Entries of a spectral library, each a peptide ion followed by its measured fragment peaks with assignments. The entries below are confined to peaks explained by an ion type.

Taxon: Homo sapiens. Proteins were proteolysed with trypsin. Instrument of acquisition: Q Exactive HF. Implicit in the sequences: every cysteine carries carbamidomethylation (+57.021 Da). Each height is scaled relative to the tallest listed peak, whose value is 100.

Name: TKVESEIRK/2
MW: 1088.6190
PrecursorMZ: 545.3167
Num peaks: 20
129.102 100 y1-H2O+
130.086 3 y1-NH3+
147.113 3 y1+
229.118 2 int. VE
230.150 32 b2+
303.216 2 y2+
329.218 16 b3+
385.208 2 b7-H2O++
416.297 10 y3+
421.744 2 y7-H2O++
430.744 5 y7++
458.261 4 b4+
472.261 2 b8++
486.279 3 y8-NH3++
494.792 12 y8++
536.310 3 parent-H2O++
632.372 22 y5+
761.415 47 y6+
843.463 5 y7-NH3+
860.482 81 y7+
Confidence: 99%

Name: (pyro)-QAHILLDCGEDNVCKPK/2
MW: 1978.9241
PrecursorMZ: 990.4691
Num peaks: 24
110.071 55 imm(H)
129.102 58 y1-H2O+
133.043 17 imm(C(cam))
147.113 42 y1+
244.167 34 y2+
289.134 21 int. CK
292.141 8 a3+
320.135 99 b3+
405.224 47 a4+
433.218 100 b4+
532.292 15 y4+
546.302 64 b5+
659.388 24 b6+
745.400 19 y6+
774.411 14 b7+
1046.495 13 y9+
1206.527 10 y10+
1235.545 14 b11+
1321.548 37 y11+
1349.575 15 b12+
1434.619 31 y12+
1448.657 10 b13+
1547.726 34 y13+
1736.807 9 b15+
Confidence: 99%